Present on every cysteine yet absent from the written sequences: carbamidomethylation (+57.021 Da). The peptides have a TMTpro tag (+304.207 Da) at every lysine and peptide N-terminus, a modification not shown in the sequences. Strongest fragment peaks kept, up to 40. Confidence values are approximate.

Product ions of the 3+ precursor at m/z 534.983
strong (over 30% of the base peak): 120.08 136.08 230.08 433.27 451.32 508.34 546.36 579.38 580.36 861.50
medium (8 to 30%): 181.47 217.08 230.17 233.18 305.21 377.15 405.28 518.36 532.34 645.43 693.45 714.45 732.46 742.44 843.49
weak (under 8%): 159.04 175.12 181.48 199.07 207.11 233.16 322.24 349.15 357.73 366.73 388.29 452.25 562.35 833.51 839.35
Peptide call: QIVSEYAGK
Match confidence: 99%
Mods: only the fixed ones | Formula: C60[13C]14H121N13[15N]4O21 | Matched intensity: 71% | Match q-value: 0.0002 | Source protein: Coiled-coil domain-containing protein 93 (Ccdc93, Q7TQK5) | Protein positions: 288-296 | Organism: Mus musculus | Order not fixed by the main ion series: none
Peak annotations: Imm-Y 136.08 | internal SE-H2O 199.07 | internal SE 217.08 | tag ion 305.21 | a1 405.28 | b1 433.27 | y1 451.32 | y2 508.34 | a2 518.36 | b2 546.36 | y3-NH3 562.35 | y3 579.38 | b3 645.43 | b4-H2O 714.45 | b4 732.46 | y4 742.44 | a5 833.51 | b5-H2O 843.49 | b5 861.50

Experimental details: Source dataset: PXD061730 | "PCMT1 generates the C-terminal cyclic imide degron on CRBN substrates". Species listed for the study: Homo sapiens and Mus musculus. Sample details: run type: fraction series; material: hippocampus; tmt channels: wild type and Crbn knockout mice (4 each); fraction: 10. Proteins were digested with trypsin. Measured on Orbitrap Eclipse (HCD).